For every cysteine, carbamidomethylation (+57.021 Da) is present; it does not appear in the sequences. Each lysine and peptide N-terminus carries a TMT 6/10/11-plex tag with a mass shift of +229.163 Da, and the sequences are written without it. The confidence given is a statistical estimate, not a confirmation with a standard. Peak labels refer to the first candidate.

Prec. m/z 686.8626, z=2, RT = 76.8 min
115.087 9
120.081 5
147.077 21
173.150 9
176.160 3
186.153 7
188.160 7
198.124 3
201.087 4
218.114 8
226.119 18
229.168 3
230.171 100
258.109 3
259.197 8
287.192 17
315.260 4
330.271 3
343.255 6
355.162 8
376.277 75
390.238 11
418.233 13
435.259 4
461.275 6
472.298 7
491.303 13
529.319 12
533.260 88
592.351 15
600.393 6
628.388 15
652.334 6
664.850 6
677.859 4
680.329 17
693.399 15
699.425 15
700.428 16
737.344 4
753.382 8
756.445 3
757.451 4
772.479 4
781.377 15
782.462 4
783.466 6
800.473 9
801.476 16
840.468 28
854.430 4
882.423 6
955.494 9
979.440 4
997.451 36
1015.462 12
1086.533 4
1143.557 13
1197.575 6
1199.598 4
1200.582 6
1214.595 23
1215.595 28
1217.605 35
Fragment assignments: 376.277 is y1 | 491.303 is y2 | 592.351 is y3 | 693.399 is y4 | 840.468 is y5 | 955.494 is y6 | 1086.533 is y7 | 287.192 is b1 | 418.233 is b2 | 533.260 is b3 | 680.329 is b4 | 781.377 is b5 | 882.423 is b6 | 997.451 is b7 | 979.440 is b7-H2O | 259.197 is a1 | 390.238 is a2 | 652.334 is a4 | 753.382 is a5 | 854.430 is a6 | 677.859 is precursor-H2O^2 | 120.081 is imm(F) | 230.171 is whole tag
Sequences that fit:
* GMDFTTDK [near certain]
PTMs: only the fixed ones; Calculated monoisotopic mass: 1371.7110 Da; Precursor error: -0.3 ppm; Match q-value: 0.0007; Observed mass: 1371.711 Da; Cleavage: one end was not made by the enzyme

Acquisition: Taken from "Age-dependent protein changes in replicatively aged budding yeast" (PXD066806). Source species: Saccharomyces cerevisiae. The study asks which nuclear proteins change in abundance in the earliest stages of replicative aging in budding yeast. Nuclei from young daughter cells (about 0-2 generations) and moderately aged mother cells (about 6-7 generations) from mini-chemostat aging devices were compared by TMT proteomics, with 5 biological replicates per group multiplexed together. Recorded for this sample: strain: BY4743 (diploid); material: isolated nuclei. The protease used was trypsin. The instrument was Q Exactive.